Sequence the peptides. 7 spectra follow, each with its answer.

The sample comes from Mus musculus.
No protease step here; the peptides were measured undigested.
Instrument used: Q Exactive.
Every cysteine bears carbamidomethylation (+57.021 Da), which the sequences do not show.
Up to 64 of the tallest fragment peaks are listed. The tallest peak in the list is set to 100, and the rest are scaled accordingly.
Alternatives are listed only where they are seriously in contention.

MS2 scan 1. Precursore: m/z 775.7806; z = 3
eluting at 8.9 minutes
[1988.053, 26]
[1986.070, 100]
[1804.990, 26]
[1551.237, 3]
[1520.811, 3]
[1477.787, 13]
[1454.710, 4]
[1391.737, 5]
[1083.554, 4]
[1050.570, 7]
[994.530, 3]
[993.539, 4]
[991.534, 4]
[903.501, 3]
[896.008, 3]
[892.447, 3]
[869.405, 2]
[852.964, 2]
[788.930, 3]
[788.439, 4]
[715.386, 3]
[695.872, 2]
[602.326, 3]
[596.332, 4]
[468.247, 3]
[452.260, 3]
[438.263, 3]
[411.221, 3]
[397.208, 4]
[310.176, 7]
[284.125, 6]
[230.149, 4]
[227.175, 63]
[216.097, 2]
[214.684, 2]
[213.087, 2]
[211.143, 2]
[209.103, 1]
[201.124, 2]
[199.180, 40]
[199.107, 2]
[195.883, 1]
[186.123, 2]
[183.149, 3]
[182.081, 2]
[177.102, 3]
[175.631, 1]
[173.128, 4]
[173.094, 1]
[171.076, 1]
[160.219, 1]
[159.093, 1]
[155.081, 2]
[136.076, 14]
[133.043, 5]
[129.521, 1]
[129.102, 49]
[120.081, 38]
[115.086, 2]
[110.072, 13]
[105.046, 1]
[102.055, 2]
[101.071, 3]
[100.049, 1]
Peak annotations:
m/z 182.081: y1 +Y
m/z 310.176: y2 +K
m/z 411.221: y3 +T
m/z 1083.554: y10
m/z 695.872: y13(2+) +HAV
m/z 1986.070: y19
m/z 993.539: y19(2+)
m/z 227.175: b2 +LL
m/z 199.180: a2
m/z 155.081: int PG
m/z 173.128: int VT-CO
m/z 183.149: int LP-CO
m/z 201.124: int VT
m/z 209.103: int HA
m/z 211.143: int LP
m/z 230.149: int TK
m/z 284.125: int PGE
m/z 397.208: int LPGE
m/z 468.247: int PGELA
m/z 102.055: Imm-E
m/z 110.072: Imm-H
m/z 136.076: Imm-Y
Putative peptide: LLLPGELAKHAVSEGTKAVTKY
Conf.: probable, 90%
Close rivals: nothing close
Calculated mass: 2324.3104 Da
Matched intensity: 53%

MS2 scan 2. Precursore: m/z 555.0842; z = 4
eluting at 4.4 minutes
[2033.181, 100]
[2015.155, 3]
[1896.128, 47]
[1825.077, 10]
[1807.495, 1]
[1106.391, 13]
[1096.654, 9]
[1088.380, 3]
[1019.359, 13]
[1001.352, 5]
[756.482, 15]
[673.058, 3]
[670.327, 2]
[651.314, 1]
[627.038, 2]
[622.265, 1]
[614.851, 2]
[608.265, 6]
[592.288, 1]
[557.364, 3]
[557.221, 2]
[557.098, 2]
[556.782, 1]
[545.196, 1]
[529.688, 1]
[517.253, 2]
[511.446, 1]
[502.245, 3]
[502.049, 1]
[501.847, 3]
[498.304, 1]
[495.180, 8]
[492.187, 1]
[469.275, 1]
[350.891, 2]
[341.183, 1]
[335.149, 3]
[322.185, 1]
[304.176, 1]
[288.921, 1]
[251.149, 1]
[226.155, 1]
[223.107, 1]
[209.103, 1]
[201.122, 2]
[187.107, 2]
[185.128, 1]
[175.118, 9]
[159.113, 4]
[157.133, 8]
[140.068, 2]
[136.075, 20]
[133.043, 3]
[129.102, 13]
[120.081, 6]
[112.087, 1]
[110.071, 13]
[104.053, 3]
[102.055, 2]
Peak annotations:
m/z 175.118: y1 +R
m/z 756.482: y6
m/z 1096.654: y9 +PKD
m/z 1825.077: y15
m/z 1896.128: y16 +A
m/z 2033.181: y17 +H
m/z 185.128: b2 +AI
m/z 322.185: b3 +H
m/z 2015.155: y17-H2O
m/z 304.176: b3-H2O
m/z 157.133: a2
m/z 201.122: int VT
m/z 209.103: int HA
m/z 226.155: int PK
m/z 251.149: int IH
m/z 341.183: int PKD
m/z 104.053: Imm-M
m/z 110.071: Imm-H
m/z 112.087: Imm-R-NH3
Putative peptide: AIHAKRVTIMPKDIQLARR
Conf.: probable, 90%
Close rivals: nothing close
Calculated mass: 2216.3052 Da
Matched intensity: 61%

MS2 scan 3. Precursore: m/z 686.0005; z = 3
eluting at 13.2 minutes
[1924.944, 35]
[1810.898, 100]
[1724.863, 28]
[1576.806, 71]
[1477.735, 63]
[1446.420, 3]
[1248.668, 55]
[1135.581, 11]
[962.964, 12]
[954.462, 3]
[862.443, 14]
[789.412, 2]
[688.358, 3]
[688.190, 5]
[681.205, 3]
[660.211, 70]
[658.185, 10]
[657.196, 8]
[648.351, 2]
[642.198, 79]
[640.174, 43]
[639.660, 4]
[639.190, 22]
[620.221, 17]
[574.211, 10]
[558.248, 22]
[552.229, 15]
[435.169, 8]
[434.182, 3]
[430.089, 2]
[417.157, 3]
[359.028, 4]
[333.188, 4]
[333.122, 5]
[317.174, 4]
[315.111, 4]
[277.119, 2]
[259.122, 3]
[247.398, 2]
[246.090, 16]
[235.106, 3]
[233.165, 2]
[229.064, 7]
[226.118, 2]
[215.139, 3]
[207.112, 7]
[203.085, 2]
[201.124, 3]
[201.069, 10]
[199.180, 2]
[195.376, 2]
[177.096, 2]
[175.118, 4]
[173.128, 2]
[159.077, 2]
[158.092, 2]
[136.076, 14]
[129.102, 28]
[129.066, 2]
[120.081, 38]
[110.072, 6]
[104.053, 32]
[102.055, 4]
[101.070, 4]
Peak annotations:
m/z 175.118: y1 +R
m/z 333.188: y3 +AS
m/z 1135.581: y10
m/z 1248.668: y11 +I
m/z 1477.735: y13 +ND
m/z 1576.806: y14 +V
m/z 862.443: y15(2+) +F
m/z 1810.898: y16 +S
m/z 1924.944: y17 +N
m/z 246.090: b2 +MN
m/z 333.122: b3 +S
m/z 158.092: y1-NH3
m/z 954.462: y17-NH3(2+)
m/z 229.064: b2-NH3
m/z 315.111: b3-H2O
m/z 101.070: int AG-CO
m/z 129.066: int AG
m/z 159.077: int AS
m/z 207.112: int SF-CO
m/z 235.106: int SF
m/z 277.119: int FE
m/z 102.055: Imm-E
m/z 104.053: Imm-M
m/z 120.081: Imm-F
Putative peptide: MNSFVNDIFERIAGEASR
Conf.: secure, 99%
Close rivals: nothing close
Calculated mass: 2054.9844 Da
Matched intensity: 51%

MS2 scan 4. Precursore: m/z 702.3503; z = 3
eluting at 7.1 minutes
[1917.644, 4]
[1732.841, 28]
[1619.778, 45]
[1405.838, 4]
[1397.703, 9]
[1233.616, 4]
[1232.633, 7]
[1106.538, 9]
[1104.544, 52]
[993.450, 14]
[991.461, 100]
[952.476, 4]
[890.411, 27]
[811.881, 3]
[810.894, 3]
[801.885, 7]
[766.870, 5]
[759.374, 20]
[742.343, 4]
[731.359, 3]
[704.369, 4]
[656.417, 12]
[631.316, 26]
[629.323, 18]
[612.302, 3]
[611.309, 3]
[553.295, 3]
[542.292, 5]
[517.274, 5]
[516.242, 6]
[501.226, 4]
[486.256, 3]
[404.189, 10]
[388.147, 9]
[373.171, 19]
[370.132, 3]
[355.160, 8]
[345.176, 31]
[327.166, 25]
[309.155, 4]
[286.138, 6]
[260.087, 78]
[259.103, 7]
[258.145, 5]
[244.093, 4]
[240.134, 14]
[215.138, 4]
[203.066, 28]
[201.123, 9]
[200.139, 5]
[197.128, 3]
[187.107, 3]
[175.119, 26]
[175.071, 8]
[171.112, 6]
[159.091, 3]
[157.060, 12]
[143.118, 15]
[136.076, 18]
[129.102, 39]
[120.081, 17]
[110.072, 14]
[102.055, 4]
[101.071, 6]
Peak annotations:
m/z 175.119: y1 +R
m/z 404.189: y3 +ND
m/z 517.274: y4 +L
m/z 631.316: y5 +N
m/z 759.374: y6 +Q
m/z 890.411: y7 +M
m/z 991.461: y8 +T
m/z 1104.544: y9 +I
m/z 1232.633: y10 +K
m/z 766.870: y13(2+) +GNE
m/z 1619.778: y14 +S
m/z 203.066: b2 +SD
m/z 260.087: b3 +G
m/z 373.171: b4 +L
m/z 486.256: b5 +L
m/z 742.343: y6-NH3
m/z 801.885: y14-NH3(2+)
m/z 355.160: b4-H2O
m/z 612.302: b7-H2O
m/z 175.071: a2
m/z 345.176: a4
m/z 143.118: int GL-CO
m/z 171.112: int GL
m/z 197.128: int IT-H2O
m/z 201.123: int LS
m/z 215.138: int IT
m/z 240.134: int EK-H2O
m/z 244.093: int NE
m/z 258.145: int EK
m/z 259.103: int SGN
m/z 286.138: int DGL
m/z 388.147: int SGNE
m/z 101.071: Imm-Q
m/z 102.055: Imm-E
Putative peptide: SDGLLSGNEKITMQNLNDR
Conf.: secure, 99%
Close rivals: nothing close
Calculated mass: 2104.0219 Da
Matched intensity: 68%
Organism: Mus musculus

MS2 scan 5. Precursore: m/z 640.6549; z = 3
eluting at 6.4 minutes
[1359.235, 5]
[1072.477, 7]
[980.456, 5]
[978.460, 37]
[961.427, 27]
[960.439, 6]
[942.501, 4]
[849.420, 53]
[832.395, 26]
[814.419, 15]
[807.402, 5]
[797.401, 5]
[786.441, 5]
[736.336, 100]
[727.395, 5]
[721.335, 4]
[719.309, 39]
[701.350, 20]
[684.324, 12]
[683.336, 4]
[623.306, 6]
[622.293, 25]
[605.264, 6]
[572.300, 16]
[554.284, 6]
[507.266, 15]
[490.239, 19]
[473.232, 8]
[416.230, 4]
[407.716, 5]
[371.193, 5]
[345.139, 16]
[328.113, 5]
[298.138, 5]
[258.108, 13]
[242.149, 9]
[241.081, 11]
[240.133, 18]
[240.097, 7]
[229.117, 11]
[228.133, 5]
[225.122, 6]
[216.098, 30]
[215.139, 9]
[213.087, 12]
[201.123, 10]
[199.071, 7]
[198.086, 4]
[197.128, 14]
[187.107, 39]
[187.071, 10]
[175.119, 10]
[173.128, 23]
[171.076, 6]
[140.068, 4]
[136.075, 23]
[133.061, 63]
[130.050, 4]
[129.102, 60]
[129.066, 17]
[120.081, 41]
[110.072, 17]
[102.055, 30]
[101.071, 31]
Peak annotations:
m/z 133.061: y1 +N
m/z 507.266: y4 +RFA
m/z 622.293: y5 +D
m/z 736.336: y6 +N
m/z 849.420: y7 +L
m/z 978.460: y8 +E
m/z 216.098: b2 +TN
m/z 345.139: b3 +E
m/z 473.232: b4 +K
m/z 572.300: b5 +V
m/z 701.350: b6 +E
m/z 814.419: b7 +L
m/z 407.716: b7(2+)
m/z 187.071: y2-NH3
m/z 490.239: y4-NH3
m/z 605.264: y5-NH3
m/z 719.309: y6-NH3
m/z 832.395: y7-NH3
m/z 960.439: y8-H2O
m/z 961.427: y8-NH3
m/z 198.086: b2-H2O
m/z 199.071: b2-NH3
m/z 328.113: b3-NH3
m/z 554.284: b5-H2O
m/z 683.336: b6-H2O
m/z 684.324: b6-NH3
m/z 797.401: b7-NH3
m/z 201.123: int VE-CO
m/z 228.133: int LN
m/z 229.117: int VE
m/z 240.097: int QE-H2O
m/z 242.149: int LQ
m/z 258.108: int QE
m/z 371.193: int ELQ
m/z 101.071: Imm-Q
m/z 102.055: Imm-E
m/z 120.081: Imm-F
Putative peptide: TNEKVELQELNDRFAN
Conf.: secure, 99%
Close rivals: nothing close
Calculated mass: 1918.9385 Da
Matched intensity: 69%

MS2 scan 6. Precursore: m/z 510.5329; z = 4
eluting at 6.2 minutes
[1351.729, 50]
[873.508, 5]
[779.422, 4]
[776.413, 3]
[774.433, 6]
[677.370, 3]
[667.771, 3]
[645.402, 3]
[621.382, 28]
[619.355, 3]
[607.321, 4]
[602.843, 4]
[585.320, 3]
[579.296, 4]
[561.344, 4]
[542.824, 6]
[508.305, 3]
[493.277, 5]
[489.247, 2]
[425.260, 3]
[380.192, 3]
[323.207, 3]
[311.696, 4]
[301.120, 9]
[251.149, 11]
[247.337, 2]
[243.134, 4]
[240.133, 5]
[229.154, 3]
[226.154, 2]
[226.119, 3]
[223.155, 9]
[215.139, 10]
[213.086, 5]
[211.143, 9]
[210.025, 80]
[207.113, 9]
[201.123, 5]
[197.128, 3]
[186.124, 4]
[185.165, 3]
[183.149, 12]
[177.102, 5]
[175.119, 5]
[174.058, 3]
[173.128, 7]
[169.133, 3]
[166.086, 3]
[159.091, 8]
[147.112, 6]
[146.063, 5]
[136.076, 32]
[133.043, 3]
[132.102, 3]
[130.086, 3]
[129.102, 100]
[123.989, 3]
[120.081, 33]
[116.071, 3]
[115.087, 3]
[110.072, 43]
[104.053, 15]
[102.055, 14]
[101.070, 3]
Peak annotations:
m/z 147.112: y1 +K
m/z 645.402: y5
m/z 323.207: y5(2+)
m/z 774.433: y6 +E
m/z 873.508: y7 +V
m/z 251.149: b2 +HL
m/z 380.192: b3 +E
m/z 493.277: b4 +I
m/z 607.321: b5 +N
m/z 129.102: y1-H2O
m/z 130.086: y1-NH3
m/z 223.155: a2
m/z 101.070: Imm-Q
m/z 102.055: Imm-E
m/z 110.072: Imm-H
Putative peptide: HLEINPDHPIVETLRQK
Conf.: secure, 99%
Close rivals: nothing close
Calculated mass: 2038.0960 Da
Matched intensity: 33%
Organism: Mus musculus

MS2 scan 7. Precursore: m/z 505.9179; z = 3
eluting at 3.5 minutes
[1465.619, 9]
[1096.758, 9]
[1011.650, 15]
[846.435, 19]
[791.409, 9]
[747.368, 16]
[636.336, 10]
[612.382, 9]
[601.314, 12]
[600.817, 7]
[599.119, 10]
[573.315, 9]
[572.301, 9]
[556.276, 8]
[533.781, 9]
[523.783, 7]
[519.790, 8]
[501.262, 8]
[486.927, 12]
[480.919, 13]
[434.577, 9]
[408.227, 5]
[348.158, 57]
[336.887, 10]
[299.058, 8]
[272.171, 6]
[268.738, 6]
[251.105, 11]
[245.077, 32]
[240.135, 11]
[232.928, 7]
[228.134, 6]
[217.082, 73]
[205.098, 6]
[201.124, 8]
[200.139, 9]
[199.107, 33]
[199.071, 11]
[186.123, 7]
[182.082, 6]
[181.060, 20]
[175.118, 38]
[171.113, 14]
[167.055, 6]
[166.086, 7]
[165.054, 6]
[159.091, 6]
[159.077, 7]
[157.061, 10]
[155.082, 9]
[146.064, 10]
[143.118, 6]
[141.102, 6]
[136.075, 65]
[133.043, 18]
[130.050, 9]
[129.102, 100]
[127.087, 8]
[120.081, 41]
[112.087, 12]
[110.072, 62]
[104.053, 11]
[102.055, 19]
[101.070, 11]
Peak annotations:
m/z 166.086: y1 +F
m/z 747.368: y5
m/z 846.435: y6 +V
m/z 523.783: y8(2+) +SI
m/z 572.301: y9(2+) +P
m/z 600.817: y10(2+) +G
m/z 636.336: y11(2+) +A
m/z 245.077: b2 +DE
m/z 217.082: a2
m/z 102.055: Imm-E
m/z 110.072: Imm-H
m/z 112.087: Imm-R-NH3
m/z 120.081: Imm-F
m/z 133.043: Imm-C(cam)
Putative peptide: DEAGPSIVHRKCF
Conf.: secure, 98%
Close rivals: nothing close
Calculated mass: 1514.7300 Da
Matched intensity: 32%